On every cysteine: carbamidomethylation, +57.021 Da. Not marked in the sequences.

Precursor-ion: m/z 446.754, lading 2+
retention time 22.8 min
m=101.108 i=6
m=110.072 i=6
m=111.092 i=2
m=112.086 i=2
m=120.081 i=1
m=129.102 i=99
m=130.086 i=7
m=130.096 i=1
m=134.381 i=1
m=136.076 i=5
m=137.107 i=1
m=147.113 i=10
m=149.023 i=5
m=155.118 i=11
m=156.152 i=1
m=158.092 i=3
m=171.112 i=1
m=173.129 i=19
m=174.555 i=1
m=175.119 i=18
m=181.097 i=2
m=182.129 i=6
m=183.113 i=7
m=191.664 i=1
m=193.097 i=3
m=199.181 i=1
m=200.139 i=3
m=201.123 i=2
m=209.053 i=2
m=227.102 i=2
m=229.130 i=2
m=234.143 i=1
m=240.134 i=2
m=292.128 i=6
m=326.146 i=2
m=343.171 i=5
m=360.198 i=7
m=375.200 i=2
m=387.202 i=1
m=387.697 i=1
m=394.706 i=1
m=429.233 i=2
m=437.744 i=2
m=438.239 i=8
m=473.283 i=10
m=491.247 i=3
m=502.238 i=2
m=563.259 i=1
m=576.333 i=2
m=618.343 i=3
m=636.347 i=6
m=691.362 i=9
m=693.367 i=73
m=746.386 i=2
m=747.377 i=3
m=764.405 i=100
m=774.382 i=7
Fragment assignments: y1 175.12, y3 360.20, y4 473.28, y5 636.35, y6 693.37, y7 764.41, b2 200.14, y1-NH3 158.09, y2-NH3 229.13, y3-NH3 343.17, y7-NH3 747.38, b2-H2O 182.13, b2-NH3 183.11, b3-NH3 240.13, a1 101.11, precursor-H2O²⁺ 437.74, precursor-NH3²⁺ 438.24, int(AGY) 292.13, R-NH3 immonium 112.09, Y immonium 136.08
Peptide call: KAGYLNAR - 99%
Modified residues: none
Bonds covered: 6 of 7
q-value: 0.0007
Source protein: DCC-interacting protein 13-alpha (APPL1, Q9UKG1)
Location: 280-287
Organism: Homo sapiens

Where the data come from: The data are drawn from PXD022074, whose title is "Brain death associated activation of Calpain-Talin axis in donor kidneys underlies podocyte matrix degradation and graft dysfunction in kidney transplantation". This sample is of Homo sapiens origin. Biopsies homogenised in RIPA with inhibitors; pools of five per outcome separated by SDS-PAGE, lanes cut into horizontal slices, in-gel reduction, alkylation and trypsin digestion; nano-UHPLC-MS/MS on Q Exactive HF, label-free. Experimental condition: run type: fraction series; material: kidney cortex biopsy, pooled; fraction: gel slice 09. The proteins were cleaved with trypsin. Spectra from Q Exactive HF.